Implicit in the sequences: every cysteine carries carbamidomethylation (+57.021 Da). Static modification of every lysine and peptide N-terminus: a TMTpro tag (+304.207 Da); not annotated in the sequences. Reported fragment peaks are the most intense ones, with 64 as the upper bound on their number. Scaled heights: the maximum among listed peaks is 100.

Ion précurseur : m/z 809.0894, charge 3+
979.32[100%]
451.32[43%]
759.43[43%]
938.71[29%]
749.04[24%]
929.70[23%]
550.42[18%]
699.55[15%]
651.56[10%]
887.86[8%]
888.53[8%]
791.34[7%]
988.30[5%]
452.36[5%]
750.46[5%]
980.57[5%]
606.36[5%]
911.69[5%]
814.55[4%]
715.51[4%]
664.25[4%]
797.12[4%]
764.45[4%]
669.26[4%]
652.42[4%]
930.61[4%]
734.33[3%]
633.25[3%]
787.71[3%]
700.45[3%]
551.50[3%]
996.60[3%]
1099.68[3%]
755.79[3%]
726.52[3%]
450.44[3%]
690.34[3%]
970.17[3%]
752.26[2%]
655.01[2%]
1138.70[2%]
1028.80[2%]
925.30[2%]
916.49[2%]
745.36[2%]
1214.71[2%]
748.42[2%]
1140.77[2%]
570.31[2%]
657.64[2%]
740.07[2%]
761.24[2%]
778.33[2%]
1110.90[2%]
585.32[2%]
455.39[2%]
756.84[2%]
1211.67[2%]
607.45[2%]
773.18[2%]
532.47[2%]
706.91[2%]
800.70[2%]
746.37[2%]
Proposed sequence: EAFCLANTDAVDYTVK (prob. 0.99)
Modified residues: only the fixed ones
Elemental formula: C95[13C]14H171N21[15N]4O34S
Monoisotopic mass: 2424.2492 Da
Explained intensity: 61%
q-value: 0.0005
Species: Streptomyces venezuelae
Precursor neutral mass: 2424.246 Da
Residues the ladder does not order: E1-A6, N7-T8
What each peak is:
* 451.32 = y1
* 550.42 = y2
* 651.56 = y3
* 814.55 = y4
* 1099.68 = y7
* 1214.71 = y8
* 715.51 = y10++
* 1211.67 = b8
* 606.36 = b8++
* 699.55 = b10++
* 749.04 = b11++
* 938.71 = b14++
* 979.32 = b15-H2O++
* 929.70 = y5 or b14-H2O++
* 452.36 = y1 13C
* 551.50 = y2 13C

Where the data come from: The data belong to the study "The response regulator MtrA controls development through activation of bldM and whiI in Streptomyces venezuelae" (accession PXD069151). Species of origin: Streptomyces venezuelae. Sample conditions: strain: NRRL B-65442; material: mycelium from agar colonies; time: 5 days; mixed channels: wild type and mtrA deletion, each on MYM agar and R2YE agar; genome: NZ_CP018074.1. Digested with trypsin. Mass spectrometer Orbitrap Eclipse, fragmentation CID. Fragment tolerance: 0.5 m/z.